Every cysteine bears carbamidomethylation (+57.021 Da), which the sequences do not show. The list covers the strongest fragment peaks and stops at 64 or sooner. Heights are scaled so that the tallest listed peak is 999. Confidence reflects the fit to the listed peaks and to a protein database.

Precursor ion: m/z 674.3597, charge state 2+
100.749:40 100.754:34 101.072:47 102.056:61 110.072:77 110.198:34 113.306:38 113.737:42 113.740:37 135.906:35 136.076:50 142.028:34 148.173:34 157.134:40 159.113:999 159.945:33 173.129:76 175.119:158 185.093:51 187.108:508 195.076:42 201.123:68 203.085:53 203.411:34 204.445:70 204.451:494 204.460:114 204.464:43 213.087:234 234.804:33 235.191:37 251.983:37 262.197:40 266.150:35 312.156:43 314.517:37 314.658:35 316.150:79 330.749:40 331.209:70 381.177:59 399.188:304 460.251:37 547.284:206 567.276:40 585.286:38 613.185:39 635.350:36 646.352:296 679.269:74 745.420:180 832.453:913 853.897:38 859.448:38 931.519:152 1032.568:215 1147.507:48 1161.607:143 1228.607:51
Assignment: SVETVSVVSEGVR, 99%
Modified residues: none | Elemental formula: C56H98N16O22 | Calculated mass: 1346.7042 Da | Error: +0.5 ppm | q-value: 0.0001 | Precursor neutral mass: 1346.705 Da | Order not fixed by the main ion series: S1-V2, G11-V12
Ion assignments: 102.056 [E immonium], 159.113 [a2], 173.129 [int(TV-CO)], 175.119 [y1], 187.108 [b2], 201.123 [int(TV)], 316.150 [b3], 331.209 [y3], 399.188 [b4-H2O], 460.251 [y4], 547.284 [y5], 585.286 [b6-H2O], 646.352 [y6], 745.420 [y7], 832.453 [y8], 931.519 [y9], 1032.568 [y10], 1161.607 [y11]

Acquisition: Proteolysis: trypsin. The peptides were measured on Q Exactive.